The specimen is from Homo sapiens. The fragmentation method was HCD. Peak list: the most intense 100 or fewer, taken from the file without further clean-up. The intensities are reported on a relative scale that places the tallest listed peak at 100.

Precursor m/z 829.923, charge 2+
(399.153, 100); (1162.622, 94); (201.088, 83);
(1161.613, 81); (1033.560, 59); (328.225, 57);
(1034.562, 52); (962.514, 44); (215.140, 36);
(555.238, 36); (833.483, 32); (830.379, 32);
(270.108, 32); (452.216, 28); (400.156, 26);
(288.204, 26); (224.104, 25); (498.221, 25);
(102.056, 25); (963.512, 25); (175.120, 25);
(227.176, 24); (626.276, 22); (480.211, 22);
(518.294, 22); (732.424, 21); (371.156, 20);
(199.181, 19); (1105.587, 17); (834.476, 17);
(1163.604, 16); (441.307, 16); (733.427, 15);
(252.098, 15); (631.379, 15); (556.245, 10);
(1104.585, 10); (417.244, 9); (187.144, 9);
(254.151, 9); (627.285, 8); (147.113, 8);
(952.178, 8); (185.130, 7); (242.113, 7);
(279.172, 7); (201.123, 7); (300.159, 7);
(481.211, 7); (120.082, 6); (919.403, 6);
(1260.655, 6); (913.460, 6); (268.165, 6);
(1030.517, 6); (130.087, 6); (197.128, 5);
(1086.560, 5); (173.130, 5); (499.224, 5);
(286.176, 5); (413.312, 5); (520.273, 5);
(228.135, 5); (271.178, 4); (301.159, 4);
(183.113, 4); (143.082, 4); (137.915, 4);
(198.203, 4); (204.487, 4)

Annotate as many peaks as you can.
102.056	E immonium
143.082	int. AA
175.120	y1
187.144	int. TL-CO
197.128	int. TL-H2O
201.088	int. AE
215.140	int. TL
228.135	int. VGA
242.113	a3
252.098	b3-H2O
270.108	b3
271.178	y2-NH3
288.204	y2
371.156	a4
399.153	b4
400.156	b4 isotope
417.244	y3
480.211	b5-H2O
481.211	b5-H2O isotope
498.221	b5
499.224	b5 isotope
518.294	y4
555.238	b6
556.245	b6 isotope
626.276	b7
627.285	b7 isotope
631.379	y5
732.424	y6
733.427	y6 isotope
833.483	y7
962.514	y8
963.512	y8 isotope
1033.560	y9
1034.562	y9 isotope
1086.560	y10-H2O
1104.585	y10
1161.613	y11
1162.622	y11 isotope

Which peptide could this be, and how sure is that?
1. [-17.0265]-QSAEVGAAETTLTELR [0.99]

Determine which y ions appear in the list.
y1, y2, y3, y4, y5, y6, y7, y8, y9, y10 and y11.

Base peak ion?
The peak at m/z 399.153 belongs to b4, i.e. the first 4 residues (QSAE), charge 1+.

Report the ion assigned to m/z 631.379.
At m/z 631.379 the ion is y5, which denotes the last 5 residues (LTELR), charge 1+.

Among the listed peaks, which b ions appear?
b3, b4, b5, b6 and b7.